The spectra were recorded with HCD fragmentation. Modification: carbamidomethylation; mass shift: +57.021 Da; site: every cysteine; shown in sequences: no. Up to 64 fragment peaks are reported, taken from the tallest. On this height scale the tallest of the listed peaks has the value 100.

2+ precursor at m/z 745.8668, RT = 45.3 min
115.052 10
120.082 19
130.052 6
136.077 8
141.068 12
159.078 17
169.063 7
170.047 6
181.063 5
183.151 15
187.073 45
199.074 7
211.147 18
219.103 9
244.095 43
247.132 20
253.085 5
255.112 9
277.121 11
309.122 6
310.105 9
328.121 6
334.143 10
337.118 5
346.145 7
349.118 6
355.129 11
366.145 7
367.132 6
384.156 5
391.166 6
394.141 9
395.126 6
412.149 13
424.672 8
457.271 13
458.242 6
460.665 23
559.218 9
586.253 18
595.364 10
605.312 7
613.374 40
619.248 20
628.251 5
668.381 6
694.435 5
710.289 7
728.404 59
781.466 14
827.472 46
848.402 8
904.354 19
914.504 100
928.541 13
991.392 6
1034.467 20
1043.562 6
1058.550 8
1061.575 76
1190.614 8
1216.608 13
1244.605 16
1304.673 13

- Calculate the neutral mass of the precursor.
  Computed: 1489.719 Da. Method: (m/z − 1.00728) × 2.

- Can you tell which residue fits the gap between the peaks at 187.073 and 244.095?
  Gap 57.022: glycine (G), residue mass 57.021.

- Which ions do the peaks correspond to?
    247.132 y(2)
  457.271 y(4)
  613.374 y(5)
  728.404 y(6)
  827.472 y(7)
  914.504 y(8)
  1061.575 y(9)
  1190.614 y(10)
  1304.673 y(12)
  187.073 b(2)
  244.095 b(3)
  1034.467 b(10)
  1244.605 b(12)
  595.364 y(5)-H2O
  1043.562 y(9)-H2O
  169.063 b(2)-H2O
  412.149 b(5)-H2O
  559.218 b(6)-H2O
  159.078 a(2)
  1216.608 a(12)
  115.052 internal GG
  183.151 internal PI-CO
  211.147 internal PI
  277.121 internal EF
  334.143 internal GEF
  391.166 internal GGEF
  458.242 internal SVDR
  120.082 F immonium

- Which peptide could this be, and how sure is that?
  1. GEGGEFSVDRPIID, probability 0.99

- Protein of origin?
  SERPINE1 mRNA-binding protein 1 (SERBP1, Q8NC51), residues 146 to 159.

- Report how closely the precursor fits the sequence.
  Calculated m/z: 745.8597; error: +9.5 ppm.